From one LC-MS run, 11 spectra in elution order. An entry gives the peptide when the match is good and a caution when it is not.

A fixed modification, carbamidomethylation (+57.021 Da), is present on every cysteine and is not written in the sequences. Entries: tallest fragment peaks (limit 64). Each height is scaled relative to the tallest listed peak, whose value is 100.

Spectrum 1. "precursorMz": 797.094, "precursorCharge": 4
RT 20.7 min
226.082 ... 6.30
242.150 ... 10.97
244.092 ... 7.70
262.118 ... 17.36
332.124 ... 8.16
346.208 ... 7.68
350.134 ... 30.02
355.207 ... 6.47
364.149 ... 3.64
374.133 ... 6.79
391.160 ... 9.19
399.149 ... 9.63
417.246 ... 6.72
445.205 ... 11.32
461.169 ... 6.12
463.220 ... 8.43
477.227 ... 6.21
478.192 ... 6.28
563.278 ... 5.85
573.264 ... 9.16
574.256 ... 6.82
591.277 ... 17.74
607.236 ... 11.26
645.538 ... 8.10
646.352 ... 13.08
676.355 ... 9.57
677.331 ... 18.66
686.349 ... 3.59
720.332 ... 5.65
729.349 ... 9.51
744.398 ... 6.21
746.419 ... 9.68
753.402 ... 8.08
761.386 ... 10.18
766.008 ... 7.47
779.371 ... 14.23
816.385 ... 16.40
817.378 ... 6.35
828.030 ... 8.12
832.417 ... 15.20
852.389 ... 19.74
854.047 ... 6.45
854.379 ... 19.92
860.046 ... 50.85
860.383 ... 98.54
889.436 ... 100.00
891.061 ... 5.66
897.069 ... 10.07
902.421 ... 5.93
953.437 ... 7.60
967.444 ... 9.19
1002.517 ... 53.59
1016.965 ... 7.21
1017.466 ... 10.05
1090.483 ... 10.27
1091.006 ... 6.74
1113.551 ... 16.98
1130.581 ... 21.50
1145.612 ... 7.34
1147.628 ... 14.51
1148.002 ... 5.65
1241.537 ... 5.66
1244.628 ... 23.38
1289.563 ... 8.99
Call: SEFNEPGEDFTEVHQNWNAHSSASEHAK via the M+1 peak, about even, 60% or SEFNEPGEDFTEVHQN[Deamidated]WNAHSSASEHAK, less likely, 10% or SEFNEPGEDFTEVHQNWN[Deamidated]AHSSASEHAK, less likely, 10%
Precursor neutral mass: 3184.347 Da (M+1 peak)
Peaks accounted for, assuming the first: 355.207 (y3) | 729.349 (y7) | 816.385 (y8) | 953.437 (y9) | 477.227 (y9(2+)) | 852.389 (y15(2+)) | 1016.965 (y18(2+)) | 1090.483 (y19(2+)) | 1148.002 (y20(2+)) | 1289.563 (y23(2+)) | 860.046 (y23(3+)) | 364.149 (b3) | 478.192 (b4) | 607.236 (b5) | 461.169 (b4-NH3) | 860.383 (y23(3+) 13C) | 1017.466 (y18(2+) 13C)

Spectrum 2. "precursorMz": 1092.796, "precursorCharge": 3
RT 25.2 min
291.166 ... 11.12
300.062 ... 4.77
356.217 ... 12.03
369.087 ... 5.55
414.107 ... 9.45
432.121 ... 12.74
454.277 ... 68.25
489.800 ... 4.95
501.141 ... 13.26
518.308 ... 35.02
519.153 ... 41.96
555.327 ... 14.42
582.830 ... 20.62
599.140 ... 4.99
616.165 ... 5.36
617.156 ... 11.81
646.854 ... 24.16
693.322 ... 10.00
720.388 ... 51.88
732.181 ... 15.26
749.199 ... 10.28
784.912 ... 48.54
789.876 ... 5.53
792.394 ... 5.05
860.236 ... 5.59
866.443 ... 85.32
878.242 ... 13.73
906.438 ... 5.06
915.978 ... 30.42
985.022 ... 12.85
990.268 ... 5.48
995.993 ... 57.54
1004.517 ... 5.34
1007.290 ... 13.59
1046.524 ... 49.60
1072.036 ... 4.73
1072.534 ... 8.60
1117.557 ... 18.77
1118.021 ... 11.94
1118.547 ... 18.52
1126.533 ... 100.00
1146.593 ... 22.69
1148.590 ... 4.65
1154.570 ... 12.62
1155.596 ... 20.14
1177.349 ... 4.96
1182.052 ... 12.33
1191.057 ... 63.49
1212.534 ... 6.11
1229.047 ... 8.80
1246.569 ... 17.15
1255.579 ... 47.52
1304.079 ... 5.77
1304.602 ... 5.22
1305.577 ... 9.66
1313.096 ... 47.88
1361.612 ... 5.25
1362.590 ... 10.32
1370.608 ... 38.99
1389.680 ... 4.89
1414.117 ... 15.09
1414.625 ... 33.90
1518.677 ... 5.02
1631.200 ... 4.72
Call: CSSNSDDEECTCVYEFQEGAPVRPVSPR via the M+1 peak, highly likely, 90%
Mods: only the fixed ones; Calculated mass: 3274.3601 Da; Precursor neutral mass: 3275.366 Da (M+1 peak)
Peaks accounted for: 555.327 (y5) | 356.217 (y6(2+)) | 454.277 (y8(2+)) | 489.800 (y9(2+)) | 518.308 (y10(2+)) | 582.830 (y11(2+)) | 646.854 (y12(2+)) | 720.388 (y13(2+)) | 784.912 (y14(2+)) | 866.443 (y15(2+)) | 915.978 (y16(2+)) | 995.993 (y17(2+)) | 1046.524 (y18(2+)) | 1126.533 (y19(2+)) | 1191.057 (y20(2+)) | 1255.579 (y21(2+)) | 1313.096 (y22(2+)) | 1370.608 (y23(2+)) | 1414.117 (y24(2+)) | 1118.021 (y19-NH3(2+)) | 1182.052 (y20-H2O(2+)) | 1246.569 (y21-H2O(2+)) | 1304.079 (y22-H2O(2+)) | 1361.612 (y23-H2O(2+)) | 432.121 (b4-NH3) | 519.153 (b5-NH3) | 749.199 (b7-NH3) | 878.242 (b8-NH3) | 1007.290 (b9-NH3) | 1414.625 (y24(2+) 13C)

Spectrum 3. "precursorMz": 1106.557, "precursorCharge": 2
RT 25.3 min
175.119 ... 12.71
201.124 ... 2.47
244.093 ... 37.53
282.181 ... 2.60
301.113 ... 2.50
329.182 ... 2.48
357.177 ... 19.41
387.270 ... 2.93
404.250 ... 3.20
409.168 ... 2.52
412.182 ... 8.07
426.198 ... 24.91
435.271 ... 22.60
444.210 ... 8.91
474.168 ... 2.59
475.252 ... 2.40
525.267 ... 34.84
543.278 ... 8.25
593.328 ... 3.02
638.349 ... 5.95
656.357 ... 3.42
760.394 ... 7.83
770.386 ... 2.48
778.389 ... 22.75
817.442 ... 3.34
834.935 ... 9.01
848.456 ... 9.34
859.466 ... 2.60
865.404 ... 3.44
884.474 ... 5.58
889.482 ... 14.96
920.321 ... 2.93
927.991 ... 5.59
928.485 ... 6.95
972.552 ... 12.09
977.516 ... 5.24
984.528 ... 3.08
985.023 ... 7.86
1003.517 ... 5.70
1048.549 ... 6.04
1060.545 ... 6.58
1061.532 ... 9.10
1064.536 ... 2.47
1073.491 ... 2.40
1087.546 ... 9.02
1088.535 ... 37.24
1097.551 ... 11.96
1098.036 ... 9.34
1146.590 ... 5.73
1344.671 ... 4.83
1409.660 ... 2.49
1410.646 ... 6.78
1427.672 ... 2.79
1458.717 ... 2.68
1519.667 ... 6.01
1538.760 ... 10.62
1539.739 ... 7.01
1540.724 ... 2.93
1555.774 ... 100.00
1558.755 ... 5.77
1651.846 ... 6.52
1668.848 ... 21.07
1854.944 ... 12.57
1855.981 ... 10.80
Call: DQISVLPNEQDLVREEAQK via the M+1 peak, highly likely, 90%
Mods: none; Calculated mass: 2210.1179 Da; Precursor neutral mass: 2211.099 Da (M+1 peak)
Peaks accounted for: 475.252 (y4) | 760.394 (y6) | 859.466 (y7) | 972.552 (y8) | 1344.671 (y11) | 1458.717 (y12) | 1555.774 (y13) | 778.389 (y13(2+)) | 1668.848 (y14) | 834.935 (y14(2+)) | 884.474 (y15(2+)) | 1854.944 (y16) | 927.991 (y16(2+)) | 984.528 (y17(2+)) | 1048.549 (y18(2+)) | 244.093 (b2) | 357.177 (b3) | 444.210 (b4) | 543.278 (b5) | 656.357 (b6) | 1538.760 (y13-NH3) | 1651.846 (y14-NH3) | 426.198 (b4-H2O) | 525.267 (b5-H2O) | 638.349 (b6-H2O) | 329.182 (a3) | 1097.551 (precursor-NH3(2+)) | 201.124 (int(IS)) | 928.485 (y16(2+) 13C) | 985.023 (y17(2+) 13C)

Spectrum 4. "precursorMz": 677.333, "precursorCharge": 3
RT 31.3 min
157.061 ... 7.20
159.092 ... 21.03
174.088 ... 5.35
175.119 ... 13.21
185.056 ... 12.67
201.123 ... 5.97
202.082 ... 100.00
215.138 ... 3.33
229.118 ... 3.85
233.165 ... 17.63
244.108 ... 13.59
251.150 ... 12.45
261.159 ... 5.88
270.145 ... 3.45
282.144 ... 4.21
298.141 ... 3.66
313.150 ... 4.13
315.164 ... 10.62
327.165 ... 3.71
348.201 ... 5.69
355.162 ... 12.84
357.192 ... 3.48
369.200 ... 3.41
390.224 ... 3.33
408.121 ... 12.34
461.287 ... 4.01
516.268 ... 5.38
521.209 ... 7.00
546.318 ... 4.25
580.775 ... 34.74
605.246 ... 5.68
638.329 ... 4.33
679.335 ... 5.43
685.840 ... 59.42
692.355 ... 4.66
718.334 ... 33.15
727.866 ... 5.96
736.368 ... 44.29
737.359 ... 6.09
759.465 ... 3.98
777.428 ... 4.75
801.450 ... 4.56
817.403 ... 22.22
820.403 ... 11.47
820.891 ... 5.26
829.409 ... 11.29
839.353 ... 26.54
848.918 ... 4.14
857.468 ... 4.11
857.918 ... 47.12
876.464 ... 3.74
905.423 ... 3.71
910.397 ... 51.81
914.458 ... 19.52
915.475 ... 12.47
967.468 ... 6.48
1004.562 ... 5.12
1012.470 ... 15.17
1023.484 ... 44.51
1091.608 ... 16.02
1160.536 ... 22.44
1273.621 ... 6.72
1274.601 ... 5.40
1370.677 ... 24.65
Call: SNLGWTPLHLACYFGHR via the M+1 peak, highly likely, 90%
Mods: only the fixed ones; Calculated mass: 2027.9788 Da; Precursor neutral mass: 2028.977 Da (M+1 peak)
Peaks accounted for: 175.119 (y1) | 369.200 (y3) | 516.268 (y4) | 679.335 (y5) | 839.353 (y6) | 910.397 (y7) | 1023.484 (y8) | 1160.536 (y9) | 580.775 (y9(2+)) | 1273.621 (y10) | 1370.677 (y11) | 685.840 (y11(2+)) | 736.368 (y12(2+)) | 829.409 (y13(2+)) | 857.918 (y14(2+)) | 914.458 (y15(2+)) | 202.082 (b2) | 315.164 (b3) | 820.403 (y13-H2O(2+)) | 820.891 (y13-NH3(2+)) | 848.918 (y14-H2O(2+)) | 185.056 (b2-NH3) | 298.141 (b3-NH3) | 355.162 (b4-NH3) | 174.088 (a2) | 244.108 (int(GW)) | 251.150 (int(LH)) | 348.201 (int(PLH)) | 357.192 (int(LGW)) | 461.287 (int(PLHL)) | 692.355 (int(PLHLAC)) | 159.092 (imm. W)

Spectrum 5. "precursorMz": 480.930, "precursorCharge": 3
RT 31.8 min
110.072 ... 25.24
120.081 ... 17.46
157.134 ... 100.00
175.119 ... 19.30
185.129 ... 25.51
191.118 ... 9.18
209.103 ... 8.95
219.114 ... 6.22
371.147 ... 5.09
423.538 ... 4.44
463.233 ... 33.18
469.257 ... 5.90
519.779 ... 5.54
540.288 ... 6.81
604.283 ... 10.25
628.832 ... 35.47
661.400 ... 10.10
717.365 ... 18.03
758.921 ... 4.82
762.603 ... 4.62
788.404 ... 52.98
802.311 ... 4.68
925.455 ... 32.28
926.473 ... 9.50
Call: AIAFLHALWQDR, almost certain, 99%
Mods: none; Calculated mass: 1439.7674 Da; Precursor neutral mass: 1439.768 Da
Peaks accounted for: 175.119 (y1) | 604.283 (y4) | 717.365 (y5) | 788.404 (y6) | 925.455 (y7) | 463.233 (y7(2+)) | 519.779 (y8(2+)) | 628.832 (y10(2+)) | 185.129 (b2) | 157.134 (a2) | 191.118 (int(AF-CO)) | 209.103 (int(HA)) | 219.114 (int(AF)) | 469.257 (int(AFLH)) | 110.072 (imm. H) | 120.081 (imm. F)

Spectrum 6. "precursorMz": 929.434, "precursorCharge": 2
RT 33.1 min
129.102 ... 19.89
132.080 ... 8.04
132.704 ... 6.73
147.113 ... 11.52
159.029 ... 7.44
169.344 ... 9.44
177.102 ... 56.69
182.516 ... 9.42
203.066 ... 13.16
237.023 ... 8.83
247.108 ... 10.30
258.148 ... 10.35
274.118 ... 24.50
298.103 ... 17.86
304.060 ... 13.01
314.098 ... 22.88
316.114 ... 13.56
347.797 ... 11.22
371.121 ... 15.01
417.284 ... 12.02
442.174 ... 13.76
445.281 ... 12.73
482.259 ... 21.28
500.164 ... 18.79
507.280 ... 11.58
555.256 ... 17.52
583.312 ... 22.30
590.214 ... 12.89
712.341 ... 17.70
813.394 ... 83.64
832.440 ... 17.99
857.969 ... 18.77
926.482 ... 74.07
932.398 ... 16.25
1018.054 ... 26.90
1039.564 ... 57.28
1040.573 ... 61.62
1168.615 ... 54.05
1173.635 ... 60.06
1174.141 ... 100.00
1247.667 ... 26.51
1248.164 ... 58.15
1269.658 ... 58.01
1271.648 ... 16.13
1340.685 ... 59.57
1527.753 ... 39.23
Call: N[Deamidated]SEGEATELITETFTSK, almost certain, 99%
Mods: deamidation on N1; Calculated mass: 1856.8527 Da; Precursor neutral mass: 1856.853 Da
Peaks accounted for: 147.113 (y1) | 482.259 (y4) | 583.312 (y5) | 712.341 (y6) | 813.394 (y7) | 926.482 (y8) | 1039.564 (y9) | 1168.615 (y10) | 1269.658 (y11) | 1340.685 (y12) | 203.066 (b2) | 932.398 (b9) | 129.102 (y1-H2O) | 314.098 (b3-H2O) | 371.121 (b4-H2O) | 500.164 (b5-H2O) | 298.103 (int(EGE-H2O)) | 316.114 (int(EGE)) | 1040.573 (y9 13C)

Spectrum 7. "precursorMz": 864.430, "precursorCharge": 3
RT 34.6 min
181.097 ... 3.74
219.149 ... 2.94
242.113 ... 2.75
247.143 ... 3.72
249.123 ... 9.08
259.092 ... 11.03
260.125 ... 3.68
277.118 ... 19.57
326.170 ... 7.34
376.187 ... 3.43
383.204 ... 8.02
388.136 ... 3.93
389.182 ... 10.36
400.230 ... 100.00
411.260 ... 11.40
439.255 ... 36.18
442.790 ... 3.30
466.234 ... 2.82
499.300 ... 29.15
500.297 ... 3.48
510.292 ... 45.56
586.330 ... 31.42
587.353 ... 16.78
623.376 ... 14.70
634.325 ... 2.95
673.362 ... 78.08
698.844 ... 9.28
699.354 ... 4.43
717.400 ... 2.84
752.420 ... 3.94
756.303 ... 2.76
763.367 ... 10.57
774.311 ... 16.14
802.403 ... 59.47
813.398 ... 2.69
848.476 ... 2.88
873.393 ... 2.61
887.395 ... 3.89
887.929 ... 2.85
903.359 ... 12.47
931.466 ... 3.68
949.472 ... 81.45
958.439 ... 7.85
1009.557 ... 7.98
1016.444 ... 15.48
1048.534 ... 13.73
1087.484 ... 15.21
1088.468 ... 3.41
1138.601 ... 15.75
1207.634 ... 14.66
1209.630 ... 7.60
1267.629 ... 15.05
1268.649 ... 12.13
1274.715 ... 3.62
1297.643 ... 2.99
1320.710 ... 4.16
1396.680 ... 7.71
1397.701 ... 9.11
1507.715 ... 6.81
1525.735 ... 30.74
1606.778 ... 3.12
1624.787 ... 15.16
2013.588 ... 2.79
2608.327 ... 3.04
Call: Q[Deamidated]TLLALEKEEEEEVFESSVPQR, highly likely, 90%
Mods: deamidation on Q1; Calculated mass: 2590.2650 Da; Precursor neutral mass: 2590.268 Da
Peaks accounted for: 400.230 (y3) | 499.300 (y4) | 586.330 (y5) | 673.362 (y6) | 802.403 (y7) | 949.472 (y8) | 1048.534 (y9) | 383.204 (y3-NH3) | 931.466 (y8-H2O) | 466.234 (y8-H2O(2+)) | 326.170 (b3-H2O) | 439.255 (b4-H2O) | 510.292 (b5-H2O) | 623.376 (b6-H2O) | 752.420 (b7-H2O) | 1009.557 (b9-H2O) | 1138.601 (b10-H2O) | 1267.629 (b11-H2O) | 634.325 (b11-H2O(2+)) | 1396.680 (b12-H2O) | 698.844 (b12-H2O(2+)) | 1525.735 (b13-H2O) | 763.367 (b13-H2O(2+)) | 1624.787 (b14-H2O) | 813.398 (b14-NH3(2+)) | 219.149 (int(VF-CO)) | 247.143 (int(VF)) | 249.123 (int(FE-CO)) | 259.092 (int(EE)) | 277.118 (int(FE)) | 376.187 (int(EVF)) | 388.136 (int(EEE))

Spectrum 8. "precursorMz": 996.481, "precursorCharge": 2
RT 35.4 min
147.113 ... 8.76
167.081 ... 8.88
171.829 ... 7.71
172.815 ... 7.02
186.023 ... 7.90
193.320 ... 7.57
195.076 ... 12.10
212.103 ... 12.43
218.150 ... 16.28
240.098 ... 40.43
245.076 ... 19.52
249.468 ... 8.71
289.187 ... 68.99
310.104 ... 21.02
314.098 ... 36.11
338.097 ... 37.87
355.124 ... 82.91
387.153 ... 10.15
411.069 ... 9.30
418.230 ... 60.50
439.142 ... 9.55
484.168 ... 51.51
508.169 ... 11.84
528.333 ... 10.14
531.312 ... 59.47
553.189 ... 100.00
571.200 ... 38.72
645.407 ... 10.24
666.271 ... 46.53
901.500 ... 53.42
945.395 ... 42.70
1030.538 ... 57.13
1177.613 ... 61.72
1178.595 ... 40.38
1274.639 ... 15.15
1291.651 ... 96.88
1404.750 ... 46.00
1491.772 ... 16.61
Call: [Acetyl]-QADETLDFEEQILEAAK, highly likely, 90%
Mods: acetylation on the N-terminus; Calculated mass: 1990.9371 Da; Precursor neutral mass: 1990.947 Da
Peaks accounted for: 147.113 (y1) | 218.150 (y2) | 289.187 (y3) | 418.230 (y4) | 531.312 (y5) | 901.500 (y8) | 1030.538 (y9) | 1177.613 (y10) | 1274.639 (y11-H2O) | 387.153 (int(EEQ))

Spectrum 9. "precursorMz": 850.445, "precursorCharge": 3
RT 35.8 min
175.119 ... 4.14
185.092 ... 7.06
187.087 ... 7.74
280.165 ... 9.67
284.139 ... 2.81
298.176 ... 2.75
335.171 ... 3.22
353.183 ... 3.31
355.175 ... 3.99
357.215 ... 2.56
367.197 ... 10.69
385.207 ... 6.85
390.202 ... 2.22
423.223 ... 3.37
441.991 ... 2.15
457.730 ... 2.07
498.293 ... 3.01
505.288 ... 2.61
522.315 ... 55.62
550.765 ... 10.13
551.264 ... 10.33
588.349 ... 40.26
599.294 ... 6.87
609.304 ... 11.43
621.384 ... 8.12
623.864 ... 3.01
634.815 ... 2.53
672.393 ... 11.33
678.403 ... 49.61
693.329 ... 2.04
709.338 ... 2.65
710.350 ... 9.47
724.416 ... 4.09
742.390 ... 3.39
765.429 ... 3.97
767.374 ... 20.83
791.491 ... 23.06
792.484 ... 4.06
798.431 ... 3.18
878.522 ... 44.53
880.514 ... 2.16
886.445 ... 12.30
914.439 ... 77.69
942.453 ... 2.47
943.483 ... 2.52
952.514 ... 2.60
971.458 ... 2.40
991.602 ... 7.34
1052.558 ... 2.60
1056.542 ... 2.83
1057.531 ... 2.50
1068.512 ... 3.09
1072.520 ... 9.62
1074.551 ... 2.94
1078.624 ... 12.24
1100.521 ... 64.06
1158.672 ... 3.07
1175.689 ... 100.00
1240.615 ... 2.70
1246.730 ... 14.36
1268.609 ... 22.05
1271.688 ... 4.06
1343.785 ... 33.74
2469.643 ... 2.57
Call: [Acetyl]-M[Oxidation]EPLWTGFWPAPSLSLGVPLHR, highly likely, 90%
Mods: acetylation on the N-terminus and oxidation on M1; Calculated mass: 2548.2937 Da; Precursor neutral mass: 2548.313 Da
Peaks accounted for: 175.119 (y1) | 522.315 (y4) | 621.384 (y5) | 678.403 (y6) | 791.491 (y7) | 878.522 (y8) | 991.602 (y9) | 1175.689 (y11) | 588.349 (y11(2+)) | 1246.730 (y12) | 623.864 (y12(2+)) | 1343.785 (y13) | 672.393 (y13(2+)) | 765.429 (y14(2+)) | 505.288 (y4-NH3) | 1158.672 (y11-NH3) | 185.092 (int(PS)) | 280.165 (int(PSL-H2O)) | 284.139 (int(WP)) | 298.176 (int(PSL)) | 353.183 (int(PAPS)) | 355.175 (int(WPA)) | 357.215 (int(SLGV)) | 385.207 (int(PSLS)) | 498.293 (int(PSLSL))

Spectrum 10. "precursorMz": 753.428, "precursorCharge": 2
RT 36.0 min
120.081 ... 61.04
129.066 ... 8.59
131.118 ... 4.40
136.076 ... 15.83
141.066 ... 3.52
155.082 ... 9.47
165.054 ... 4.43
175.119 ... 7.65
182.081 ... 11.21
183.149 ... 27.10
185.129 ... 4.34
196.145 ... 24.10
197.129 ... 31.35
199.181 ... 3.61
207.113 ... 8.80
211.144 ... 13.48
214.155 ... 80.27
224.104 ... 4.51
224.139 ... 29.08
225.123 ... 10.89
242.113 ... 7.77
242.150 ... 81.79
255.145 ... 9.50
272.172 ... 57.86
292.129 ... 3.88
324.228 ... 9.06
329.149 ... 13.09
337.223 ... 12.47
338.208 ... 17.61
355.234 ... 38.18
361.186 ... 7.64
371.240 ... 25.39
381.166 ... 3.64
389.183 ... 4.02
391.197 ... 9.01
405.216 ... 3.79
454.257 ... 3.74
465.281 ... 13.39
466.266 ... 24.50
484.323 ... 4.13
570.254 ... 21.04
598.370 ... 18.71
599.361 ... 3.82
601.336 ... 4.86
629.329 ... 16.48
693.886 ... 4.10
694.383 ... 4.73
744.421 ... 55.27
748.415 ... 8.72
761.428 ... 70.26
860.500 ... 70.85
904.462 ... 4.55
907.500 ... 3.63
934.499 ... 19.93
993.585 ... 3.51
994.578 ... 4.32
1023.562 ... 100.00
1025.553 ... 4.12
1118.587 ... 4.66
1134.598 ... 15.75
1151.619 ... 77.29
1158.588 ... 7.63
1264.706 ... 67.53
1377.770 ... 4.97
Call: QLLQYVYNLVPR, almost certain, 99%
Mods: none; Calculated mass: 1504.8402 Da; Precursor neutral mass: 1504.841 Da
Peaks accounted for: 175.119 (y1) | 272.172 (y2) | 371.240 (y3) | 484.323 (y4) | 598.370 (y5) | 761.428 (y6) | 860.500 (y7) | 1023.562 (y8) | 1151.619 (y9) | 1264.706 (y10) | 242.150 (b2) | 355.234 (b3) | 255.145 (y2-NH3) | 1134.598 (y9-NH3) | 224.139 (b2-H2O) | 225.123 (b2-NH3) | 337.223 (b3-H2O) | 338.208 (b3-NH3) | 465.281 (b4-H2O) | 466.266 (b4-NH3) | 629.329 (b5-NH3) | 1118.587 (b9-NH3) | 214.155 (a2) | 744.421 (precursor-H2O(2+)) | 197.129 (int(VP)) | 292.129 (int(QY)) | 391.197 (int(QYV)) | 405.216 (int(LQY)) | 136.076 (imm. Y)

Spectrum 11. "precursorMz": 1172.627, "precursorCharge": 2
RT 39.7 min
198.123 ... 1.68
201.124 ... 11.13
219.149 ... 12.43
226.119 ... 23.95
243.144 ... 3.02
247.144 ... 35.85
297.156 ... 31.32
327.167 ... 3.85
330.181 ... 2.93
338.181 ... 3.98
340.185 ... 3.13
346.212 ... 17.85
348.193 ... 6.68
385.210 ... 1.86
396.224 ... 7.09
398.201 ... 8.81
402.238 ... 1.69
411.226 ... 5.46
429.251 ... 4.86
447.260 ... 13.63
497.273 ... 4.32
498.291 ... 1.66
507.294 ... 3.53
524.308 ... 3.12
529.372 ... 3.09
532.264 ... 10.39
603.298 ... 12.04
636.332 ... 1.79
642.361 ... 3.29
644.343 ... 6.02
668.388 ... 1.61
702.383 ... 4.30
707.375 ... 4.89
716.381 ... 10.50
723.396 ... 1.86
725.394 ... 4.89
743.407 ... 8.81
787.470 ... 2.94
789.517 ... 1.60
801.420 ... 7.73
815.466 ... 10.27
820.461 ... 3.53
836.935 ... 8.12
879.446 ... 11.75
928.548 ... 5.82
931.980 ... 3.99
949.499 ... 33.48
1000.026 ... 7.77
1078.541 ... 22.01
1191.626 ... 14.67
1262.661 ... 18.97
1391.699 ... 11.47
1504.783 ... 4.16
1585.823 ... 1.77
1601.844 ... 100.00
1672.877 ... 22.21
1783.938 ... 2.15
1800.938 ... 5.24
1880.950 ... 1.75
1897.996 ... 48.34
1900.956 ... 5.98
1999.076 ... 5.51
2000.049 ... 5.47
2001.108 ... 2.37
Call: VFVTPQAPLEAIQAYLAGHYR, almost certain, 99%
Mods: none; Calculated mass: 2343.2376 Da; Precursor neutral mass: 2343.239 Da
Peaks accounted for: 338.181 (y2) | 532.264 (y4) | 603.298 (y5) | 716.381 (y6) | 879.446 (y7) | 1078.541 (y9) | 1191.626 (y10) | 1262.661 (y11) | 1391.699 (y12) | 1504.783 (y13) | 1601.844 (y14) | 801.420 (y14(2+)) | 1672.877 (y15) | 836.935 (y15(2+)) | 1800.938 (y16) | 1897.996 (y17) | 949.499 (y17(2+)) | 1000.026 (y18(2+)) | 247.144 (b2) | 346.212 (b3) | 447.260 (b4) | 743.407 (b7) | 1880.950 (y17-NH3) | 429.251 (b4-H2O) | 725.394 (b7-H2O) | 219.149 (a2) | 198.123 (int(PQ-CO)) | 201.124 (int(VT)) | 226.119 (int(PQ)) | 297.156 (int(PQA)) | 327.167 (int(TPQ)) | 330.181 (int(FVT-H2O)) | 340.185 (int(PLE)) | 348.193 (int(FVT)) | 398.201 (int(TPQA)) | 411.226 (int(APLE)) | 507.294 (int(PQAPL)) | 524.308 (int(PLEAI)) | 636.332 (int(PQAPLE))

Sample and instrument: The sample originates from Homo sapiens. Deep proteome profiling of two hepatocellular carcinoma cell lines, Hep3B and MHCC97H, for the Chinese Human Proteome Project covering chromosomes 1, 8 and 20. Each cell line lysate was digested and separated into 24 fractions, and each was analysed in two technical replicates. Fragmentation by HCD.